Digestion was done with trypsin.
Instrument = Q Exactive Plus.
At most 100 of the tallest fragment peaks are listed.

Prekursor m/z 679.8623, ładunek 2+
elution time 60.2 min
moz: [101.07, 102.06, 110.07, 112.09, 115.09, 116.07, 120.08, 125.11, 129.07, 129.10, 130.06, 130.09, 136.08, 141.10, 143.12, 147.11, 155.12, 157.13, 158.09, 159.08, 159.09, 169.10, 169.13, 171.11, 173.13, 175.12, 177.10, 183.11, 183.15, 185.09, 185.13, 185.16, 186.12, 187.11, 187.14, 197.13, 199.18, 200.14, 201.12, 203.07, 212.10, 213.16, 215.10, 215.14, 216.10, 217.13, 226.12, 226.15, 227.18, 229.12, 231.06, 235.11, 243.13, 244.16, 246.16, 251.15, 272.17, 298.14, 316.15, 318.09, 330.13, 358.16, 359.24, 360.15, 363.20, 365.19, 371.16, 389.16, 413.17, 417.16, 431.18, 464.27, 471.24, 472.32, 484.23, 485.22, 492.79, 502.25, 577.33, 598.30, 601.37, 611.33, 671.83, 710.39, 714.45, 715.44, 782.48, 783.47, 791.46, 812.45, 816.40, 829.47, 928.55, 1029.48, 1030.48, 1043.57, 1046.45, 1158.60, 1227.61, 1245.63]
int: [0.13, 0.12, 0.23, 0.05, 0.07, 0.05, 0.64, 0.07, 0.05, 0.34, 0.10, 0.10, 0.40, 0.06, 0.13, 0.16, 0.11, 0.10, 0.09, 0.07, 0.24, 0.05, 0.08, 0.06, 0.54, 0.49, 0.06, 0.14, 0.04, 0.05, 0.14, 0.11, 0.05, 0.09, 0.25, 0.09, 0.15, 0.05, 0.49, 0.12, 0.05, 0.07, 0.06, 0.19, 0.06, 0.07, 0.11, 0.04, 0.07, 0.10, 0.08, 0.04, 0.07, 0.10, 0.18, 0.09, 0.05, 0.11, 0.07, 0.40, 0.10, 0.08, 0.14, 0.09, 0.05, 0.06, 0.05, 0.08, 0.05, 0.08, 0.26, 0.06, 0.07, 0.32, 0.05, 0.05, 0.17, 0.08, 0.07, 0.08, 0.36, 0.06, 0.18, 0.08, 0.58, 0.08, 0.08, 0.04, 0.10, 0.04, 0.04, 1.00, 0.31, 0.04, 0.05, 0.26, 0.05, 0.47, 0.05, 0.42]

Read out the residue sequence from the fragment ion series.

In neutral form, the 2+ precursor at m/z 679.8623 has a mass of 1357.710 Da.

With water plus a proton (19.018) as the starting point, the y ladder from the C-terminus reads:
y1 175.12: +156.10 = R
y2 246.16: +71.04 = A
y3 359.24: +113.08 = L/I
y4 472.32: +113.08 = L/I
y5 601.37: +129.05 = E
y6 714.45: +113.08 = L/I
y7 829.47: +115.02 = D
y8 928.55: +99.08 = V
y9 1043.57: +115.02 = D
y10 1158.60: +115.03 = D
y11 1245.63: +87.03 = S
Step from the last y ion to MH+: 113.09 = L/I

b series, N-terminal end first, starting from the mass of a proton (1.007):
b2 201.12: +200.11 = possibly L/I + S, or T + V
b3 316.15: +115.03 = D
b4 431.18: +115.03 = D

The peptide in the match is LSDDVDLELLAR, at 1357.709 Da by calculation. The masses do not tell L from I, so that choice is not read from the ladders.

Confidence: 0.99
Assigned peaks: 175.12 -> y1, 246.16 -> y2, 359.24 -> y3, 472.32 -> y4, 601.37 -> y5, 714.45 -> y6, 829.47 -> y7, 928.55 -> y8, 1043.57 -> y9, 1158.60 -> y10, 1245.63 -> y11, 201.12 -> b2, 316.15 -> b3, 431.18 -> b4, 158.09 -> y1-NH3, 812.45 -> y7-NH3, 183.11 -> b2-H2O, 298.14 -> b3-H2O, 413.17 -> b4-H2O, 173.13 -> a2, 157.13 -> int(LA-CO), 185.13 -> int(LA), 187.11 -> int(DV-CO), 199.18 -> int(LL-CO), 203.07 -> int(SD), 215.10 -> int(DV), 215.14 -> int(LE-CO), 227.18 -> int(LL), 229.12 -> int(DL), 231.06 -> int(DD), 243.13 -> int(LE), 318.09 -> int(SDD), 330.13 -> int(DDV), 358.16 -> int(DLE), 417.16 -> int(SDDV), 102.06 -> imm(E), 112.09 -> imm(R-NH3)